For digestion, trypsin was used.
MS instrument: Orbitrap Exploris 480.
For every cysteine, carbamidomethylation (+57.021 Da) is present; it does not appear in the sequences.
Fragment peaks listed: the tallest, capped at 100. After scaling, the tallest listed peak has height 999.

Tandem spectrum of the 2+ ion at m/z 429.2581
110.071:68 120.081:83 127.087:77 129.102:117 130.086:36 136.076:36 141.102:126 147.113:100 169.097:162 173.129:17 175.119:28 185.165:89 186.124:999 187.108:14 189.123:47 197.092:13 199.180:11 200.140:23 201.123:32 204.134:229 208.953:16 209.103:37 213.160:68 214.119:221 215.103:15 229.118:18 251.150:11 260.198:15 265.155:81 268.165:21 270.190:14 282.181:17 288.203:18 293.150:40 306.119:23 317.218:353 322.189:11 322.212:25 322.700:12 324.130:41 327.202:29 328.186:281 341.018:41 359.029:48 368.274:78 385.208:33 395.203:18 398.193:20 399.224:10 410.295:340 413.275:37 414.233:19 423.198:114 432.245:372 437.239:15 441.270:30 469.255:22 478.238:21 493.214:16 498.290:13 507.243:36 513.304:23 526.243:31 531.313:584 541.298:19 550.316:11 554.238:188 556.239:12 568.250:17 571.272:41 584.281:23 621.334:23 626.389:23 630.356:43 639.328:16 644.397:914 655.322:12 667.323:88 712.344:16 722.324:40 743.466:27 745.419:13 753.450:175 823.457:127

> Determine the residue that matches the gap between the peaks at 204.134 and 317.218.
With a residue mass of 113.084, leucine or isoleucine (L/I) matches the gap of 113.084.

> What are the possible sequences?
NVIVDLGK
Certainty: 99%

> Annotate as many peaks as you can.
y1-18 129.102, y1-17 130.086, y1 147.113, int(VI-28) 185.165, a2 186.124, y2-17 187.108, b2-17 197.092, int(DL-28) 201.123, y2 204.134, int(VI) 213.160, b2 214.119, int(VD) 215.103, int(DL) 229.118, y3 317.218, y6^2 322.700, b3 327.202, int(IVD) 328.186, int(VDLG) 385.208, y4-18 414.233, y4 432.245, int(IVDL) 441.270, y5-18 513.304, y5 531.313, b5 541.298, y6-18 626.389, y6 644.397, y7 743.466

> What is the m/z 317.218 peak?
mz=317.218; ion=y3; description=the last 3 residues (LGK), charge 1+